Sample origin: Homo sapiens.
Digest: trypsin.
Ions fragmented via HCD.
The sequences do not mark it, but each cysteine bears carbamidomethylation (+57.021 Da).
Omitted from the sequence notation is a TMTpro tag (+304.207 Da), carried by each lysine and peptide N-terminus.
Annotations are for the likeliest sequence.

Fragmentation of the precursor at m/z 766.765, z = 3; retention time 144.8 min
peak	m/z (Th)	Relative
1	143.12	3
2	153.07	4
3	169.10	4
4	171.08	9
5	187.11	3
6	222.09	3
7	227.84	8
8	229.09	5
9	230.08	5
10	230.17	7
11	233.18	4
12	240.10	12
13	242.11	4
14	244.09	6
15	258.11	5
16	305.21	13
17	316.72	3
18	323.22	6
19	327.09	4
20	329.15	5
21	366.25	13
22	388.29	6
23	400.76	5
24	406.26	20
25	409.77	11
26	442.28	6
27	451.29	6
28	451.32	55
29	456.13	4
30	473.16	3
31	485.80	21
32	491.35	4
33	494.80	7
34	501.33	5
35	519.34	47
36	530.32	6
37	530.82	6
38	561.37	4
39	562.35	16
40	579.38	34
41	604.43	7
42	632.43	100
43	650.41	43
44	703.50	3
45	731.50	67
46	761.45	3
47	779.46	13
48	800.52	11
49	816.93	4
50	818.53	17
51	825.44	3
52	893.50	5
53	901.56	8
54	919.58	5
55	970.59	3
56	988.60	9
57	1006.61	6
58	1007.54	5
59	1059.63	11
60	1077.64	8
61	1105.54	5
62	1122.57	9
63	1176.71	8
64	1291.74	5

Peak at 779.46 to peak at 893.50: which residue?
Gap of 114.04 observed, consistent with residue mass 114.04 for asparagine (N).

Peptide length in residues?
Its length is 16 residues.

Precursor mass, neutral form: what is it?
Result 2297.273 Da; calc: (m/z − 1.00728) × 3.

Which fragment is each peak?
- y1, 451.32
- y2, 579.38
- y3, 650.41
- y4, 779.46
- y5, 893.50
- y6, 1007.54
- y7, 1122.57
- b1, 406.26
- b2, 519.34
- b3, 632.43
- b4, 731.50
- b5, 818.53
- b6, 919.58
- b7, 1006.61
- b8, 1077.64
- b9, 1176.71
- b10, 1291.74
- y2-H2O, 561.37
- y2-NH3, 562.35
- y4-H2O, 761.45
- y7-NH3, 1105.54
- b2-H2O, 501.33
- b5-H2O, 800.52
- b6-H2O, 901.56
- b7-H2O, 988.60
- b8-H2O, 1059.63
- a2, 491.35
- a3, 604.43
- a4, 703.50
- internal-VS-H2O, 169.10
- internal-VS, 187.11
- internal-NN, 229.09
- internal-DN, 230.08
- internal-NE, 244.09
- internal-VDN, 329.15
- internal-DNNE, 473.16
- whole tag, 305.21

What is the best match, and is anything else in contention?
TLLVSTSAVDNNEAQK
Conf.: firm, 99%

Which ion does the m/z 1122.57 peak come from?
The signal at m/z 1122.57 is annotated y7: the last 7 residues (DNNEAQK), charge 1+.

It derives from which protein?
RNA-binding protein 26 (RBM26, Q5T8P6), residues 710 to 725.

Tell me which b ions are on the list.
b1, b2, b3, b4, b5, b6, b7, b8, b9 and b10.